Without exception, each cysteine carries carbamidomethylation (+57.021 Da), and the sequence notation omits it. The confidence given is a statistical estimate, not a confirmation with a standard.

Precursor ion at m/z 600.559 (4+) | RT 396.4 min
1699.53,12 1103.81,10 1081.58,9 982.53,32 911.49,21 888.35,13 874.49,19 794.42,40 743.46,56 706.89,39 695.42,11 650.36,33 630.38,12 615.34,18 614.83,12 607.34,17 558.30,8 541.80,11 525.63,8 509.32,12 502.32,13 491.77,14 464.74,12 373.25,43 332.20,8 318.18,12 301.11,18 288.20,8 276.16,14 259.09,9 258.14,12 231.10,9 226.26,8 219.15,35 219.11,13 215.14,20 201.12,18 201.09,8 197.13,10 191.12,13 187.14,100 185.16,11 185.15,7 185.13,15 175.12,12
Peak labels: 509.32 (y4), 695.42 (y6 +VS), 911.49 (y8 +SE), 982.53 (y9 +A), 491.77 (y9^2+), 614.83 (y11^2+ +FV), 650.36 (y12^2+ +A), 706.89 (y13^2+ +I), 301.11 (b3 +AND), 888.35 (b8), 258.14 (VAS internal), 318.18 (AFV internal), 332.20 (IAF internal)
Candidate sequences: {"ANDVTEEEVIAFVASEVSPHKK": "90%"}
Modified residues: none
Theoretical neutral mass: 2398.2016 Da
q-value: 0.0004
Protein: Luciferin 4-monooxygenase (TRIADDRAFT_56201, B3RXG6)
Location: 493-514
Observed mass: 2398.207 Da

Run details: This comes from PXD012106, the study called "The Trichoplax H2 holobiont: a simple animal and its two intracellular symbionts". Species sampled: Trichoplax sp. H2. The sample: material: whole animals. Protein cleavage by trypsin. Acquisition details: instrument Q Exactive, fragmentation HCD.